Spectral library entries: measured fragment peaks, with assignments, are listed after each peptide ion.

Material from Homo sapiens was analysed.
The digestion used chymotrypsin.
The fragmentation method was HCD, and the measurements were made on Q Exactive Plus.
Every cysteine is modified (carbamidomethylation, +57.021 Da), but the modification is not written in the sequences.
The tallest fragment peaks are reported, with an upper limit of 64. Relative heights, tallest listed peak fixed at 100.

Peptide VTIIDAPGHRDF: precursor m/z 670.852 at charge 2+
Mz: 101.602 intensity: 5
Mz: 110.071 intensity: 4 annotation: imm(H)
Mz: 114.167 intensity: 3
Mz: 120.081 intensity: 3 annotation: imm(F)
Mz: 128.107 intensity: 7
Mz: 129.102 intensity: 11
Mz: 136.075 intensity: 4
Mz: 173.128 intensity: 18 annotation: a2+
Mz: 182.081 intensity: 3
Mz: 183.112 intensity: 18 annotation: b2-H2O+
Mz: 187.144 intensity: 15 annotation: internal-TI-CO
Mz: 197.128 intensity: 3 annotation: internal-TI-H2O
Mz: 199.180 intensity: 16 annotation: internal-II-CO
Mz: 201.123 intensity: 37 annotation: b2+
Mz: 210.025 intensity: 3
Mz: 215.139 intensity: 11 annotation: internal-TI
Mz: 227.175 intensity: 8 annotation: internal-II
Mz: 229.118 intensity: 5 annotation: internal-ID
Mz: 229.153 intensity: 2
Mz: 251.174 intensity: 4
Mz: 269.184 intensity: 2
Mz: 296.196 intensity: 70 annotation: b3-H2O+
Mz: 300.155 intensity: 5 annotation: internal-IDA
Mz: 314.207 intensity: 13 annotation: b3+
Mz: 342.202 intensity: 14 annotation: internal-IID
Mz: 364.677 intensity: 12 annotation: y6++
Mz: 369.177 intensity: 6
Mz: 383.191 intensity: 4
Mz: 399.296 intensity: 5 annotation: a4+
Mz: 400.194 intensity: 10 annotation: y7++
Mz: 427.290 intensity: 3 annotation: b4+
Mz: 437.212 intensity: 5 annotation: y3+
Mz: 443.251 intensity: 4 annotation: internal-TIID
Mz: 448.241 intensity: 2 annotation: internal-PGHR
Mz: 457.708 intensity: 5 annotation: y8++
Mz: 482.259 intensity: 8
Mz: 496.275 intensity: 4
Mz: 514.247 intensity: 13 annotation: y9++
Mz: 542.318 intensity: 4 annotation: b5+
Mz: 563.264 intensity: 2 annotation: internal-PGHRD
Mz: 570.793 intensity: 11 annotation: y10++
Mz: 574.271 intensity: 4 annotation: y4+
Mz: 581.275 intensity: 4
Mz: 621.317 intensity: 6 annotation: y11++
Mz: 631.294 intensity: 9 annotation: y5+
Mz: 634.305 intensity: 4
Mz: 652.315 intensity: 4
Mz: 654.834 intensity: 6
Mz: 655.083 intensity: 6
Mz: 655.332 intensity: 6
Mz: 661.845 intensity: 3 annotation: parent-H2O++
Mz: 662.338 intensity: 2 annotation: parent-NH3++
Mz: 666.831 intensity: 3
Mz: 711.319 intensity: 5 annotation: y6-NH3+
Mz: 728.346 intensity: 100 annotation: y6+
Mz: 781.370 intensity: 3 annotation: y7-H2O+
Mz: 782.350 intensity: 3 annotation: y7-NH3+
Mz: 799.382 intensity: 75 annotation: y7+
Mz: 896.394 intensity: 2 annotation: y8-H2O+
Mz: 897.386 intensity: 3 annotation: y8-NH3+
Mz: 914.409 intensity: 80 annotation: y8+
Mz: 1027.493 intensity: 49 annotation: y9+
Mz: 1140.576 intensity: 19 annotation: y10+
Mz: 1241.632 intensity: 3 annotation: y11+
Probability: 99%